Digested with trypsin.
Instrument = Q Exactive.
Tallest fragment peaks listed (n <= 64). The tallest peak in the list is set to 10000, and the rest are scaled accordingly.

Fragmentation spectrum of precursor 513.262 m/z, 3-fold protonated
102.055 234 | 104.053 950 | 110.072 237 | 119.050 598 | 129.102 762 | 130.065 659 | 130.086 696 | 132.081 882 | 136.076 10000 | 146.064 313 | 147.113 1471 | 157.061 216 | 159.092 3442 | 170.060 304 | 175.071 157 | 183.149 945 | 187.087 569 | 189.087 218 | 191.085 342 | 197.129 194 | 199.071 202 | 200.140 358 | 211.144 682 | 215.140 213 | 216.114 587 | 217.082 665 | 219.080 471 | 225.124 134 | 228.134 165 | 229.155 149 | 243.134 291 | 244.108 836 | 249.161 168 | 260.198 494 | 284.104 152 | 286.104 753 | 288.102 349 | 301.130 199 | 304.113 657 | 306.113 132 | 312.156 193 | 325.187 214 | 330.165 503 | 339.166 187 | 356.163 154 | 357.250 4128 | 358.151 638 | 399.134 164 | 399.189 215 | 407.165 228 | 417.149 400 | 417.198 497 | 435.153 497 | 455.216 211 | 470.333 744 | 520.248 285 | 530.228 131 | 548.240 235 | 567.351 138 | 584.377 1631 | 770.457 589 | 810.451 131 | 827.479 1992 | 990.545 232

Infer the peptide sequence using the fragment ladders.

Neutral mass 1536.764 Da (precursor m/z 513.262, 3+).

y fragments, read from the C-terminus, starting with one water and one proton (19.018):
y1 147.113: +128.095 = K
y2 260.198: +113.085 = L/I
y3 357.250: +97.052 = P
y4 470.333: +113.083 = L/I
y5 584.377: +114.044 = N
y6 770.457: +186.080 = W
y7 827.479: +57.022 = G
y8 990.545: +163.066 = Y
MH+ minus the last y ion: 547.23 = an open gap

Reading from the N-terminal end, the b series starts at a proton (1.007):
b2 219.080: +218.073 = a gap that may be A + M(+15.99), or M + S (this step gives no order)
b3 306.113: +87.033 = S
b4 435.153: +129.040 = E
b5 548.240: +113.087 = L/I

These steps get as far as <218.073>SELYGWNLPLK, leaving the gaps open. Any L could be I.

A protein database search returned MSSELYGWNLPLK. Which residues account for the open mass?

MS weighs 218.073, for the gap of 218.073.
Calculated mass 1536.765 Da; observed 1536.764 Da.

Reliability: near certain
Peak labels:
102.055,imm. E
104.053,imm. M
129.102,y1-H2O
130.086,y1-NH3
136.076,imm. Y
147.113,y1
157.061,int(SS-H2O)
159.092,imm. W
175.071,int(SS)
183.149,int(LP-CO)
189.087,int(SE-CO)
191.085,a2
199.071,int(SE-H2O)
200.140,int(NL-CO)
211.144,int(LP)
215.140,int(EL-CO)
216.114,int(GW-CO)
217.082,int(SE)
219.080,b2
225.124,int(EL-H2O)
228.134,int(NL)
243.134,int(EL)
244.108,int(GW)
260.198,y2
286.104,int(SSE-H2O)
288.102,b3-H2O
301.130,int(WN)
304.113,int(SSE)
306.113,b3
312.156,int(SEL-H2O)
325.187,int(NLP)
330.165,int(SEL)
357.250,y3
358.151,int(GWN)
417.149,b4-H2O
417.198,int(SSEL)
435.153,b4
470.333,y4
520.248,a5
530.228,b5-H2O
548.240,b5
567.351,y5-NH3
584.377,y5
770.457,y6
810.451,y7-NH3
827.479,y7
990.545,y8